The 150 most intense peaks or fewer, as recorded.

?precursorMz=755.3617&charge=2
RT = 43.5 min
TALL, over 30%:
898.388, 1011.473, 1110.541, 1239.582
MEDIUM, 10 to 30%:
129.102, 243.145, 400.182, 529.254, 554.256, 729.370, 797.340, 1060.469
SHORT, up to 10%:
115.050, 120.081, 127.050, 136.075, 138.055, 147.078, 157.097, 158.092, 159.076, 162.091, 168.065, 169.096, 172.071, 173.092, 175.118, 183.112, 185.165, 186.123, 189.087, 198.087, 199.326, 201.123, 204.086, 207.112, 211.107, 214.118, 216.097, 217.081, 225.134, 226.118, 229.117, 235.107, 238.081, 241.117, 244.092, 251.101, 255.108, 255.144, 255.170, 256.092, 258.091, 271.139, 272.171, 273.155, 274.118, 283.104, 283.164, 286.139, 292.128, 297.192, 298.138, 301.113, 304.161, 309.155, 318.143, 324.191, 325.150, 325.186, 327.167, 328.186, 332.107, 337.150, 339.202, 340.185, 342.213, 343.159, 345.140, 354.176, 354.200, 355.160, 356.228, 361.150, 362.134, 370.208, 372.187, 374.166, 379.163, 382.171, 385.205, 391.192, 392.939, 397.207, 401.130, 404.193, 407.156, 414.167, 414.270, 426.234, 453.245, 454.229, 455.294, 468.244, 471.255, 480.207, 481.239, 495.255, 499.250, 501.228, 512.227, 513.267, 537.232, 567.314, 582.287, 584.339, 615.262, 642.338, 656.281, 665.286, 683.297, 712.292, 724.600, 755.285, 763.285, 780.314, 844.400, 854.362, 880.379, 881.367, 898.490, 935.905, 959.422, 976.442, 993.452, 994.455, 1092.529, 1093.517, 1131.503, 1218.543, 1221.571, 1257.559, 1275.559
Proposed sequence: GGGVEVITNEYSER
Estimated confidence: high, 99%
Elemental formula: C63H100N18O25
Calculated mass: 1508.7107 Da
Mass error: -1.2 ppm
Explained intensity: 73%
Bond coverage: 12 of 13
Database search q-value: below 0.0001
Order taken from the database: none
Fragment assignments: 115.05 [b2], 129.10 [internal GV-CO], 136.08 [immonium Y], 157.10 [internal GV], 158.09 [y1-NH3], 172.07 [b3], 175.12 [y1], 189.09 [internal SE-CO], 198.09 [internal TN-H2O], 201.12 [internal VE-CO], 211.11 [internal VE-H2O], 214.12 [internal GGV], 216.10 [internal TN], 217.08 [internal SE], 229.12 [internal VE], 243.15 [a4], 244.09 [internal NE], 251.10 [internal YS], 271.14 [b4], 286.14 [internal GVE], 304.16 [y2], 328.19 [internal VEV], 343.16 [internal GGVE], 345.14 [internal TNE], 372.19 [a5], 374.17 [y3-NH3], 382.17 [b5-H2O], 385.21 [internal GVEV], 391.19 [y3], 400.18 [b5], 407.16 [internal NEY], 471.26 [a6], 481.24 [b6-H2O], 499.25 [b6], 537.23 [y4-NH3], 554.26 [y4], 665.29 [y5-H2O], 683.30 [y5], 780.31 [y6-NH3], 797.34 [y6], 880.38 [y7-H2O], 881.37 [y7-NH3], 898.39 [y7], 993.45 [y8-H2O], 994.46 [y8-H2O iso1], 1011.47 [y8], 1092.53 [y9-H2O], 1093.52 [y9-NH3], 1110.54 [y9], 1221.57 [y10-H2O], 1239.58 [y10]

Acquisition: This one is from Schistosoma mansoni. Digestion protease: trypsin. Instrument: Q Exactive HF.